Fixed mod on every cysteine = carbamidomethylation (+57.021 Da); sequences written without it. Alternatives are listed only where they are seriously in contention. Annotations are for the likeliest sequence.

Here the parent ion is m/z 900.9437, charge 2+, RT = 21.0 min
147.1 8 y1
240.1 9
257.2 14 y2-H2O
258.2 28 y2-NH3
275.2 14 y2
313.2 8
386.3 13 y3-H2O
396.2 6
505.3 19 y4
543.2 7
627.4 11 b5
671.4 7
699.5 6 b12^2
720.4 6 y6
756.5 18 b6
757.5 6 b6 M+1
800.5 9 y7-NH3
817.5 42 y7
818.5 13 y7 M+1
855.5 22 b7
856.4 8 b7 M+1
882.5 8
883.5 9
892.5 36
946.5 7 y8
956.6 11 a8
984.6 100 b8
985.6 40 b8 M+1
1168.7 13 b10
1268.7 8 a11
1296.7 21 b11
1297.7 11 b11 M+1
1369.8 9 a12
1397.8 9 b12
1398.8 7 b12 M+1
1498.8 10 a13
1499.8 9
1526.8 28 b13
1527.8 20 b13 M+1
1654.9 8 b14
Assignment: INQRDEVEPSQTEQK (99%)
PTMs: none
Monoisotopic mass: 1799.8650 Da
Bond coverage: 10 of 14
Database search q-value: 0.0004
Protein: Uncharacterized protein (Tb05.26K5.220, Q57ZW9)
Protein's organism: Trypanosoma brucei
Precursor neutral mass: 1799.873 Da
Stretches of unproven order: I1-D5

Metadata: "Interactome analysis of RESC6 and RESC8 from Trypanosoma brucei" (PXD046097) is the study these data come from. The sample originates from Trypanosoma brucei. Peptides were produced with trypsin as the protease. Measured on Orbitrap Fusion Lumos (HCD). MS2 resolution: low (0.5 m/z tolerance).